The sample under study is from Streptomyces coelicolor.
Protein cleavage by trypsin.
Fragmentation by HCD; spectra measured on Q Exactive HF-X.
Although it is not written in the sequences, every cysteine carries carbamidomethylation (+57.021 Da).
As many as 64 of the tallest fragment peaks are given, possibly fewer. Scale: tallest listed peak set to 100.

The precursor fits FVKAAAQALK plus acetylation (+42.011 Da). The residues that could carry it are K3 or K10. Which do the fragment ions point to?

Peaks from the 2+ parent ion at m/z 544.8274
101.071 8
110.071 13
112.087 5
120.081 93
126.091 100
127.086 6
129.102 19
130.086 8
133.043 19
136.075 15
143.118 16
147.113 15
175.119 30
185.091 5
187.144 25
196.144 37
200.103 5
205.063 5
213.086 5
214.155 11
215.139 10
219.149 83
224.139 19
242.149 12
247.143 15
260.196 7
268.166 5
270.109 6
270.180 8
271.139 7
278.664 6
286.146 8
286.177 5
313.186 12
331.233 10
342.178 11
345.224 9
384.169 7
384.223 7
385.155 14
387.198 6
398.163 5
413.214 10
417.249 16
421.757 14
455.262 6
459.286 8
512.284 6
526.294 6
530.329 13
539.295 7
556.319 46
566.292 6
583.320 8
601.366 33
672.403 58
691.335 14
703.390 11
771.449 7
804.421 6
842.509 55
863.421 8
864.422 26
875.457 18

The site is K3: FVK[Acetyl]AAAQALK. Compatible with b3 at 417.249, y6 at 601.366 and y7 at 672.403: K3. Not compatible: K10.

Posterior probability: 99%
Peak annotations: 147.113 is y1; 260.196 is y2; 331.233 is y3; 530.329 is y5; 601.366 is y6; 672.403 is y7; 842.509 is y8; 421.757 is y8²⁺; 247.143 is b2; 417.249 is b3; 129.102 is y1-H2O; 130.086 is y1-NH3; 219.149 is a2; 271.139 is internal AAQ; 313.186 is internal K[Acetyl]AA; 342.178 is internal AAAQ; 384.223 is internal K[Acetyl]AAA; 101.071 is Imm-Q; 120.081 is Imm-F; 126.091 is Imm-K(ac)-NH3; 143.118 is Imm-K(ac)